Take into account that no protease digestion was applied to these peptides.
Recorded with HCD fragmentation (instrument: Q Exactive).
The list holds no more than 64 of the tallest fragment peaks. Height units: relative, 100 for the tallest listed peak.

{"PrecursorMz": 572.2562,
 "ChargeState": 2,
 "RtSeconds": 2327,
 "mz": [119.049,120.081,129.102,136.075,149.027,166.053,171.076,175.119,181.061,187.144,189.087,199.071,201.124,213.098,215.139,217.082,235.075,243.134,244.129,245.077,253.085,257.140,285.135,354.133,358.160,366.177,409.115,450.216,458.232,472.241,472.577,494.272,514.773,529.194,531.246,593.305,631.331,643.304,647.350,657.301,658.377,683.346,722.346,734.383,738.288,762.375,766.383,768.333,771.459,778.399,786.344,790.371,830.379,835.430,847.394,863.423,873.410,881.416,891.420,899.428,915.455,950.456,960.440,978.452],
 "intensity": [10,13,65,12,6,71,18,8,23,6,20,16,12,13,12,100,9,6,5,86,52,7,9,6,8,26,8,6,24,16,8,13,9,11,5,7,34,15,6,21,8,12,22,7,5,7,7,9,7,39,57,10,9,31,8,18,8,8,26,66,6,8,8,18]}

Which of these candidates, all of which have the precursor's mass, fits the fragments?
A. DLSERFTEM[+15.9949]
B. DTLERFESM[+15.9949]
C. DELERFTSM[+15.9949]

C = DELERFTSM[+15.9949]. Looking at matched b and y ions, we get 2 for A, 7 for B and 13 for C.

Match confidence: good
Interpreted peaks: immonium F (120.081), y(1) (166.053), y(2)-CH4SO (189.087), internal-EL-CO (215.139), a(2) (217.082), y(2)-H2O (235.075), internal-EL (243.134), b(2) (245.077), y(2) (253.085), y(3) (354.133), b(3) (358.160), y(7)²⁺ (450.216), y(5)-CH4SO (593.305), b(5) (643.304), y(5) (657.301), y(6)-CH4SO (722.346), a(6) (762.375), y(6)-H2O (768.333), y(6) (786.344), b(6) (790.371), y(7)-CH4SO (835.430), a(7) (863.423), b(7)-H2O (873.410), y(7)-H2O (881.416), b(7) (891.420), y(7) (899.428), a(8) (950.456), b(8)-H2O (960.440), b(8) (978.452)